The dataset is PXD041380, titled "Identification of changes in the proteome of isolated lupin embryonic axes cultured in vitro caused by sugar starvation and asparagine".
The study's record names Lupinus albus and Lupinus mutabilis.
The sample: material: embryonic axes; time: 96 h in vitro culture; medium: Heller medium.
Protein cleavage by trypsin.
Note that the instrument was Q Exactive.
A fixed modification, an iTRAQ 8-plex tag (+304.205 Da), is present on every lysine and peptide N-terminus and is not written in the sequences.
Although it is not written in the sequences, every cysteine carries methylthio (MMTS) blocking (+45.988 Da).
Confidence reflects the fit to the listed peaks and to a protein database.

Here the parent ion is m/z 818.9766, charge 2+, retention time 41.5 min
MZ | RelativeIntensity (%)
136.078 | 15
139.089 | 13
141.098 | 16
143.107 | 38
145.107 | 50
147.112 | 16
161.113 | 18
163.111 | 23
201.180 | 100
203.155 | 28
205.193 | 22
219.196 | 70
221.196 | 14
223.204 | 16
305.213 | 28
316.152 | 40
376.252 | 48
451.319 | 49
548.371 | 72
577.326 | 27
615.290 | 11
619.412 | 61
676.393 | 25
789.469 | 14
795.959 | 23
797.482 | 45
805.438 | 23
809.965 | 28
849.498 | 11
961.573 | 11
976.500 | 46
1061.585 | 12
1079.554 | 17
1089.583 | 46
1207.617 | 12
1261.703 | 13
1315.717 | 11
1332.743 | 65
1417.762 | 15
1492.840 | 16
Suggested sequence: ASNVEGNLPK
How sure: 99%
Other possibilities: none found
PTMs: only the fixed ones; Theoretical neutral mass: 1635.9405 Da; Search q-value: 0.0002; Residues whose order the peaks leave open: S2-N3, G6-N7
Peak identities:
ion	m/z
y1	451.32
y2	548.37
y9	1261.70
b1	376.25
b3	577.33
b4	676.39
b5	805.44
b7	976.50
b8	1089.58
a8	1061.59
whole tag	305.21